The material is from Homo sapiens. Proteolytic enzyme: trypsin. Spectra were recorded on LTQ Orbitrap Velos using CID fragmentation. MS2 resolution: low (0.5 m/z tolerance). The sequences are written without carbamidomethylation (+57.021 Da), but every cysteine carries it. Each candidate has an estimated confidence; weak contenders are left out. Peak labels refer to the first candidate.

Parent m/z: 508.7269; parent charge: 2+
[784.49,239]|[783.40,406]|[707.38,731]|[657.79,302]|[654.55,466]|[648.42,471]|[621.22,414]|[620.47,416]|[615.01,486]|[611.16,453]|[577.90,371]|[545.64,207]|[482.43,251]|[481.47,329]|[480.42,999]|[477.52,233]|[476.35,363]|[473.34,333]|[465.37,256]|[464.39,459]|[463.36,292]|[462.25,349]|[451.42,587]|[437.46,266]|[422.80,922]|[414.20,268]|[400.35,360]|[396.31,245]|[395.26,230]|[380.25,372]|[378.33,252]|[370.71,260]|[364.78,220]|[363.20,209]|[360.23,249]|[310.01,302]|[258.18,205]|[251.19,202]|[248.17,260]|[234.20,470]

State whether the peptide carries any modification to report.
Negative.

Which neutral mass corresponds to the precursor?
The expression (m/z − 1.00728) × 2 evaluates to 1015.439 Da.

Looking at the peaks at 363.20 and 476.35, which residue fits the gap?
Spacing 113.15 -> leucine or isoleucine (L/I), residue mass 113.08.

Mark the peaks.
422.80: y7(2+), 707.38: y6, 451.42: y8(2+), 234.20: y2, 783.40: b7, 476.35: y4, 784.49: b7 iso1, 363.20: y3

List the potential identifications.
DGHCALESK
Confidence: 99%
Other candidates: none

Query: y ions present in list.
y2, y3, y4, y6, y7 and y8.

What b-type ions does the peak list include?
b7.

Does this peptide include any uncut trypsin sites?
Zero missed sites.

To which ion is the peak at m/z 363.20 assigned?
The identity of the m/z 363.20 peak is y3: the last 3 residues (ESK), charge 1+.